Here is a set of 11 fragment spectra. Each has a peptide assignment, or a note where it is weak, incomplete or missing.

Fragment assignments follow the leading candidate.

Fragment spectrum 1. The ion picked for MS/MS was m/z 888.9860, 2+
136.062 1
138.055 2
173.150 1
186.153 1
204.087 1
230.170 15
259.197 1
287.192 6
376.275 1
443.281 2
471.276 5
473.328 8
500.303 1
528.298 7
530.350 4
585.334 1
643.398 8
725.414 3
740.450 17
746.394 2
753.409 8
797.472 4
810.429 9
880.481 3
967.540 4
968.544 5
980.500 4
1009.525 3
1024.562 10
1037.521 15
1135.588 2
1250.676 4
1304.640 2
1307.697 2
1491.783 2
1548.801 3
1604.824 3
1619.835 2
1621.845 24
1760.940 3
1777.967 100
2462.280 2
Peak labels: {"intact tag": 230.170, "a1": 259.197, "b1": 287.192, "y1": 376.275, "a3": 443.281, "b3": 471.276, "y2": 473.328, "a4": 500.303, "b4": 528.298, "y3": 530.350, "y4": 643.398, "a6": 725.414, "y5": 740.450, "b6": 753.409, "y6": 797.472, "b7": 810.429, "y8": 967.540, "y8 13C": 968.544, "b9": 980.500, "a10": 1009.525, "y9": 1024.562, "b10": 1037.521, "y10-NH3": 1135.588, "b13": 1304.640}
Plausible peptides:
1. (+229.16)-GPSGPQGP(+15.99)GGPP(+15.99)GPK(+229.16) (0.75)

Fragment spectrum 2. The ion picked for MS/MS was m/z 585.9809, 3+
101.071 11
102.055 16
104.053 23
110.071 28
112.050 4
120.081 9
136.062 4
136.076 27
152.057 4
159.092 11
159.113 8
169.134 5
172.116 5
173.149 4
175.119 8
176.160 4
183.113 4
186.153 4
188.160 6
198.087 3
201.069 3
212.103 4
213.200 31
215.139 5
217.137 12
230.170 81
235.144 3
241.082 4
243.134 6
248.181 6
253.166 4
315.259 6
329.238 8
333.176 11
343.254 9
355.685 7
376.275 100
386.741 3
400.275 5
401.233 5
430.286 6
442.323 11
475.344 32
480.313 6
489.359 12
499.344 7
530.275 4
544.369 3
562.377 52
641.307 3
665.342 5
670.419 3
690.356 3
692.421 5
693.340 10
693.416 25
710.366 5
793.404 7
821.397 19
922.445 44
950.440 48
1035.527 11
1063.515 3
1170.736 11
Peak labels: {"Q immonium": 101.071, "E immonium": 102.055, "M immonium": 104.053, "Y immonium": 136.076, "internal EL-CO": 215.139, "a2": 217.137, "intact tag": 230.170, "internal EL": 243.134, "y1": 376.275, "b3": 401.233, "y2": 475.344, "b4": 530.275, "y3-H2O": 544.369, "y3": 562.377, "b10++": 641.307, "a5": 665.342, "b5": 693.340, "y4": 693.416, "a6": 793.404, "b6": 821.397, "a7": 922.445, "b7": 950.440, "a8": 1035.527, "b8": 1063.515}
Plausible peptides:
1. MLREYQELMSVK(+229.16) (0.99)
Backbone bonds with an ion: 9 of 11

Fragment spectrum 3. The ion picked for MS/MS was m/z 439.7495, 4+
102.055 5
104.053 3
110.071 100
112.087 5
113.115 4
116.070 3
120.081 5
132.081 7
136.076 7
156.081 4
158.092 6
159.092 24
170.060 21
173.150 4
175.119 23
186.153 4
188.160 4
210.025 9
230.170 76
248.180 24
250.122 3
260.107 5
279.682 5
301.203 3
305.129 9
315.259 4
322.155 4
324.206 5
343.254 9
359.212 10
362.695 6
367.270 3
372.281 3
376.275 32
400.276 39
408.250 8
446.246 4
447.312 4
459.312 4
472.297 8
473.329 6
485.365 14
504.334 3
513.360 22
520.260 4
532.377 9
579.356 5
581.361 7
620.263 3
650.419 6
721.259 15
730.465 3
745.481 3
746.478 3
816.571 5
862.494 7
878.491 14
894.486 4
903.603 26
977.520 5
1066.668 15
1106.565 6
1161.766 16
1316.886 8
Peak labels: {"E immonium": 102.055, "H immonium": 110.071, "R-NH3 immonium": 112.087, "intact tag": 230.170, "a1": 315.259, "y3++": 324.206, "b1": 343.254, "a2": 372.281, "y1": 376.275, "b2": 400.276, "a3": 485.365, "b3": 513.360, "y2": 532.377, "b4": 650.419, "y5": 862.494, "parent++": 878.491, "b6": 894.486, "y6": 977.520, "y7": 1106.565}
Plausible peptides:
1. (+229.16)-LGIHEDSQN(+0.98)RK(+229.16) (0.95)
Backbone bonds with an ion: 9 of 10

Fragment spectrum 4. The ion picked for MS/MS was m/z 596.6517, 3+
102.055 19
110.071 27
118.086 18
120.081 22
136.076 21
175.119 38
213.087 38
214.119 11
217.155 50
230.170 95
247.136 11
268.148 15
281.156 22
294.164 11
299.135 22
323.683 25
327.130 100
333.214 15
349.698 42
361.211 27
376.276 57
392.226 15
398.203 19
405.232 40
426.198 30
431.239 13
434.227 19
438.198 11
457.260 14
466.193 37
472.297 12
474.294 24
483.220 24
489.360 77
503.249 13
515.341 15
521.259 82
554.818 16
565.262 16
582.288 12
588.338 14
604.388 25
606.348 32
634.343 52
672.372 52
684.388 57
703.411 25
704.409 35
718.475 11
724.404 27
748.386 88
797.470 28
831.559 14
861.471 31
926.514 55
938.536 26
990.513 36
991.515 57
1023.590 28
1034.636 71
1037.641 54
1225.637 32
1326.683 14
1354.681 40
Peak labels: {"E immonium": 102.055, "y1": 118.086, "y2": 217.155, "intact tag": 230.170, "b2": 434.227, "b3-CH4SO": 457.260, "b3-H2O": 503.249, "b3": 521.259, "a4": 606.348, "b4": 634.343, "b5-CH4SO": 684.388, "b5": 748.386, "b6-CH4SO": 797.470, "b6": 861.471, "b7-CH4SO": 926.514, "b7": 990.513}
Plausible peptides:
1. (+229.16)-GM(+15.99)SLNLEPDNVGVVV (0.99)
Backbone bonds with an ion: 8 of 14 | Cleavage: one end was not made by the enzyme

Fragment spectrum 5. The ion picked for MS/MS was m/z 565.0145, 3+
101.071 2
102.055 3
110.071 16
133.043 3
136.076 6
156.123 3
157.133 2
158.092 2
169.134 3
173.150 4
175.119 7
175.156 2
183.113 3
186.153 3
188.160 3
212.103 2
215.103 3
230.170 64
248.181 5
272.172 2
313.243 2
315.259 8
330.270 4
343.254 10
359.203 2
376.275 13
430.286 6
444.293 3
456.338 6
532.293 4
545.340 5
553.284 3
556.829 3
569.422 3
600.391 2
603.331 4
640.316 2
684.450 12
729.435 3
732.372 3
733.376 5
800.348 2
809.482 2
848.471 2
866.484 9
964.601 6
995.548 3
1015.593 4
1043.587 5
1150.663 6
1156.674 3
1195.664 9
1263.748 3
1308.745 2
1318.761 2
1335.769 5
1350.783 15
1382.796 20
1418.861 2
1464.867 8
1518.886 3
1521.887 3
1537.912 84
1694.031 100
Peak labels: {"E immonium": 102.055, "C(cam) immonium": 133.043, "intact tag": 230.170, "a1": 315.259, "b1": 343.254, "y1": 376.275, "b2": 430.286, "b4": 600.391, "b5": 729.435, "y4": 964.601, "y6": 1150.663, "y7": 1263.748, "y8": 1350.783}
Plausible peptides:
1. (+229.16)-ISLGEAC(+57.02)K(+229.16)K(+229.16) (0.90)
Backbone bonds with an ion: 6 of 8 | Cleavage: one end was not made by the enzyme

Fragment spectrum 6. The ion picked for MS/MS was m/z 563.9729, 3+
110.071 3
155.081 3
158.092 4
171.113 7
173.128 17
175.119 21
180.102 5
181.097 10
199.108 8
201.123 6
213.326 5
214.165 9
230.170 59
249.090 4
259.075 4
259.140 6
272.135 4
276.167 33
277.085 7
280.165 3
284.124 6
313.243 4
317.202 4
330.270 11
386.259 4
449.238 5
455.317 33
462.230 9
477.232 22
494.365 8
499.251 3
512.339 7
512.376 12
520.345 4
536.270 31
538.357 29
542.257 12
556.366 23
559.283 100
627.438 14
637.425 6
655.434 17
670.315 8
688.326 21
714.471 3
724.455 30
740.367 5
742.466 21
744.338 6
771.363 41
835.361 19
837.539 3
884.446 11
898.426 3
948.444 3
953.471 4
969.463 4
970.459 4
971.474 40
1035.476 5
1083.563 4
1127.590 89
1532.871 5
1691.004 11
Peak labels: {"internal PG": 155.081, "y1-NH3": 158.092, "internal PT-CO": 171.113, "internal TV-CO": 173.128, "y1": 175.119, "internal PT-H2O": 181.097, "internal PT": 199.108, "internal TV": 201.123, "intact tag": 230.170, "internal M(+15.99)E-CO": 249.090, "internal M(+15.99)E-H2O": 259.075, "y2-NH3": 259.140, "y2": 276.167, "internal M(+15.99)E": 277.085, "internal EPG": 284.124, "a1": 330.270, "b2": 455.317, "y4": 462.230, "b3-H2O": 538.357, "y5-NH3": 542.257, "b3": 556.366, "y5": 559.283, "a4": 627.438, "b4-H2O": 637.425, "b4": 655.434, "y6-H2O": 670.315, "y6": 688.326, "a5": 714.471, "b5-H2O": 724.455, "b5": 742.466, "y7-CH4SO": 771.363, "y7": 835.361, "b6-H2O": 837.539, "y8-CH4SO": 884.446, "y8": 948.444, "y9-CH4SO": 971.474, "y9": 1035.476}
Plausible peptides:
1. K(+229.16)PTVSIM(+15.99)EPGETR (0.98)
Backbone bonds with an ion: 10 of 12

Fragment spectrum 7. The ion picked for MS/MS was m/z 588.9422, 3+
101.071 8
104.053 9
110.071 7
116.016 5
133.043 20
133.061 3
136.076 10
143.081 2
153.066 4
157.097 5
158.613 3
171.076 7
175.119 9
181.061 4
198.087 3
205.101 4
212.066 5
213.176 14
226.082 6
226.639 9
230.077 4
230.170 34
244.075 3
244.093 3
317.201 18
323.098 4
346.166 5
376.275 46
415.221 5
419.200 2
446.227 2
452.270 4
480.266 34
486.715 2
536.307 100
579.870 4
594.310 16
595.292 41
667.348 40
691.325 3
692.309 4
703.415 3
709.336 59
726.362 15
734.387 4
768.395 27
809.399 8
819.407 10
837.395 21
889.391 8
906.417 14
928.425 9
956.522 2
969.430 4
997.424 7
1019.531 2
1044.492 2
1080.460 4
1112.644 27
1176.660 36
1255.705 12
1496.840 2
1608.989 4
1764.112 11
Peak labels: {"Q immonium": 101.071, "M immonium": 104.053, "C(cam) immonium": 133.043, "Y immonium": 136.076, "internal N(+0.98)N": 230.077, "intact tag": 230.170, "b1": 317.201, "y1": 376.275, "a2": 452.270, "b2": 480.266, "y2": 536.307, "b3": 595.292, "y3": 667.348, "b4-H2O": 691.325, "b4-NH3": 692.309, "b4": 709.336, "y4": 768.395, "a5": 809.399, "b5": 837.395, "y5": 928.425, "a6": 969.430, "b6": 997.424, "b7-H2O": 1080.460}
Plausible peptides:
1. (+229.16)-SYN(+0.98)NQC(+57.02)TMC(+57.02)K(+229.16) (0.60)
2. (+229.16)-SYNN(+0.98)QC(+57.02)TMC(+57.02)K(+229.16) (0.40)

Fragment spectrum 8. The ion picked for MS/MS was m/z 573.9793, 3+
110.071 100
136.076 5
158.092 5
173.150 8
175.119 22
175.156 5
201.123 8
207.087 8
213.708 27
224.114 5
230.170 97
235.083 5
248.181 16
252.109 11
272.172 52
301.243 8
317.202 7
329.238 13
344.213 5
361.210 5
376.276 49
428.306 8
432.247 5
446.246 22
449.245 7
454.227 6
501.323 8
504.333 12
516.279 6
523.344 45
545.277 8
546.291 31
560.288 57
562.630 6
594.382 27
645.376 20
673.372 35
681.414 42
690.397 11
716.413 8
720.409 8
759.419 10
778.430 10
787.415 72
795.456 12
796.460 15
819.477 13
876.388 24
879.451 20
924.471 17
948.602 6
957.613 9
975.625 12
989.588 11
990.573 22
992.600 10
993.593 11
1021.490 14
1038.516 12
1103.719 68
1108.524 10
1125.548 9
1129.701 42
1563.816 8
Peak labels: {"H immonium": 110.071, "internal NH-CO": 224.114, "intact tag": 230.170, "internal NH": 252.109, "b1": 317.202, "y1": 376.276, "b2": 446.246, "b6-NH3++": 454.227, "y2": 523.344, "b3": 560.288, "y3": 594.382, "a4": 645.376, "b4": 673.372, "y4": 681.414, "a5": 759.419, "y5-NH3": 778.430, "b5": 787.415, "y5": 795.456, "y5 13C": 796.460, "b6": 924.471, "b7-NH3": 1021.490, "b7": 1038.516, "b8-NH3": 1108.524, "b8": 1125.548}
Plausible peptides:
1. (+229.16)-SENINHNSAFK(+229.16) via the M+1 peak (0.99)
Backbone bonds with an ion: 10 of 10

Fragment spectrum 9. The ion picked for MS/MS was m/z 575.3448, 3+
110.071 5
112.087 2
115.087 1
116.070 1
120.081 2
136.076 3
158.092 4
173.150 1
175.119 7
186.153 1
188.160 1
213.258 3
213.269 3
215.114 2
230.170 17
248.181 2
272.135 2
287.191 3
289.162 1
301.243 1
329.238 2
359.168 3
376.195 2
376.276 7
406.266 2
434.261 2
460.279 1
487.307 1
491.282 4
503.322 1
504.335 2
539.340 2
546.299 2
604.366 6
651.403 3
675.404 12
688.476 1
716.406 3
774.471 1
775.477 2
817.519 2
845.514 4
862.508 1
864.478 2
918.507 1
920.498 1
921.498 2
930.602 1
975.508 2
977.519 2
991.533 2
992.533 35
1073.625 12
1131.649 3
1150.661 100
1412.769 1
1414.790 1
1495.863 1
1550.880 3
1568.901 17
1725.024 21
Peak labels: {"F immonium": 120.081, "intact tag": 230.170, "y1": 376.276, "y2-NH3": 487.307, "y2": 504.335, "y3": 651.403, "a2": 688.476, "a3": 817.519, "b3": 845.514, "y6-NH3": 991.533, "b5": 1073.625}
Plausible peptides:
1. (+229.16)-K(+229.16)EELDFQK(+229.16) (0.65)

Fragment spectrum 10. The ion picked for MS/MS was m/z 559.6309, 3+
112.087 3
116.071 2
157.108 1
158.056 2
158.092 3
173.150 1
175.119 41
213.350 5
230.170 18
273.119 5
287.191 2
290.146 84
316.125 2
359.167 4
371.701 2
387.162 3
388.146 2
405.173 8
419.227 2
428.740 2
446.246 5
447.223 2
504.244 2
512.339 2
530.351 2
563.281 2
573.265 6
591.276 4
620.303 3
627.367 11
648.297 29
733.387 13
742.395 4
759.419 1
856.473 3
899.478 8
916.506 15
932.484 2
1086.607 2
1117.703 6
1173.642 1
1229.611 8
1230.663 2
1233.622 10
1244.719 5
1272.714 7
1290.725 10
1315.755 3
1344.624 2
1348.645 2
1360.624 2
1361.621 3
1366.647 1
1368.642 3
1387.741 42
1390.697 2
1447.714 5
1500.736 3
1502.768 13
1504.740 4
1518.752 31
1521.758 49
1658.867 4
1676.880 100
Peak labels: {"R-NH3 immonium": 112.087, "y1-H2O": 157.108, "y1-NH3": 158.092, "y1": 175.119, "intact tag": 230.170, "y2-NH3": 273.119, "b1": 287.191, "y2": 290.146, "y3-H2O": 387.162, "y3-NH3": 388.146, "y3": 405.173, "a2": 419.227, "b2": 447.223, "b3": 504.244, "internal PGK(+229.16)": 512.339, "a4": 563.281, "b4-H2O": 573.265, "b4": 591.276, "a5": 620.303, "internal PGK(+229.16)N(+0.98)": 627.367, "b5": 648.297, "internal PGK(+229.16)N(+0.98)D": 742.395, "y6-NH3": 899.478, "y6": 916.506, "y8": 1086.607, "y9": 1173.642, "y10": 1230.663, "a9": 1244.719, "b9": 1272.714, "b10": 1387.741, "y11": 1390.697, "b11": 1502.768, "parent": 1676.880}
Plausible peptides:
1. (+229.16)-GC(+57.02)GSGLPGK(+229.16)N(+0.98)DR (0.99)
Backbone bonds with an ion: 9 of 11

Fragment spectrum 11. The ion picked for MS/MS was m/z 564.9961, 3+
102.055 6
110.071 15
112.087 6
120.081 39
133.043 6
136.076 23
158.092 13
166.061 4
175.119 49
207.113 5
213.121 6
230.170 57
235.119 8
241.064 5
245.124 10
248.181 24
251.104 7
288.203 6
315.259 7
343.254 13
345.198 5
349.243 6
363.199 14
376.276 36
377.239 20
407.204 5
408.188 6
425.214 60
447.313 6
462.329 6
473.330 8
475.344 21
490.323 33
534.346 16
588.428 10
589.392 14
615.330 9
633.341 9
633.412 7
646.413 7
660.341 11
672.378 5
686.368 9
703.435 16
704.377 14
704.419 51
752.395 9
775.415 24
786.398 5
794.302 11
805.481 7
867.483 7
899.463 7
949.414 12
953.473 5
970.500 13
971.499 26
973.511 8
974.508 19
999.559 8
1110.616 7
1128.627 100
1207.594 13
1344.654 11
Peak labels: {"C(cam) immonium": 133.043, "intact tag": 230.170, "y1": 376.276, "y2": 475.344, "y3": 588.428, "b5-H2O": 615.330, "b5": 633.341, "b6-H2O": 686.368, "b6": 704.377, "b7": 775.415, "y5": 805.481}
Plausible peptides:
1. (+229.16)-TSGGTAALGC(+57.02)LVK(+229.16) (0.90)
Backbone bonds with an ion: 7 of 12 | Cleavage: one end was not made by the enzyme

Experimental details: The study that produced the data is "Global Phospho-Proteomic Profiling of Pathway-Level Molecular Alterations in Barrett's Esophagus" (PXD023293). The specimen is from Homo sapiens. Peptides were produced with trypsin as the protease. Spectrometer: Q Exactive HF-X. Fragment peaks have been charge-reduced to 1+ wherever their charge could be determined.